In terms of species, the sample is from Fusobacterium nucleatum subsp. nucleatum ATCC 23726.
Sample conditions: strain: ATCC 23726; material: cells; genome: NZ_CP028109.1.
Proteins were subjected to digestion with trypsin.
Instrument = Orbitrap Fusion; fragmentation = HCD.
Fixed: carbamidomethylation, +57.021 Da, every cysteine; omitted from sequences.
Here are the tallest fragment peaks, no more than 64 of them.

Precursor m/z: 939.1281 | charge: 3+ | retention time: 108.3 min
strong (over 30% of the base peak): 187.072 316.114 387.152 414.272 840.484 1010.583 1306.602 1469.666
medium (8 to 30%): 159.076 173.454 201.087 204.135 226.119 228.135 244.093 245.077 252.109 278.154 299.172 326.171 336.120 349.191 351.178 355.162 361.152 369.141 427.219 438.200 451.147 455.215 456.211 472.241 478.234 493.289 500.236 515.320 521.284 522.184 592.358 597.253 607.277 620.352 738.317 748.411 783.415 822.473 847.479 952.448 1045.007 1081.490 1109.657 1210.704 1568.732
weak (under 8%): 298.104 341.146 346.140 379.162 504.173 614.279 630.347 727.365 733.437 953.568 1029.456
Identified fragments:
y2 278.154
y3 349.191
y4 478.234
y5 607.277
y6 738.317
y8 952.448
y9 1081.490
y11 1306.602
y12 1469.666
y13 1568.732
y18²⁺ 1045.007
b2 187.072
b3 316.114
b4 387.152
b5 500.236
b6 614.279
b7 727.365
y6-NH3²⁺ 361.152
b3-H2O 298.104
b4-H2O 369.141
b6-NH3 597.253
a2 159.076
a5 472.241
int ALN 299.172
int VNH 351.178
int PQE 355.162
int PQET 456.211
Peptide matches:
* ADEALNIGLVNHVYPQETLMEEAMK, 99%
Error: +2.0 ppm | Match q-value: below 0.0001 | Taxon: Fusobacterium nucleatum
Probably mixed in: ADGYDFTVGIPLDTPIGK, charge 2, m/z 939.98; its peaks: y2 204.135, b3 244.093, y4 414.272, y5 515.320, b5 522.184, y6 630.347, y8 840.484, y9 953.568, y10 1010.583, y11 1109.657, y12 1210.704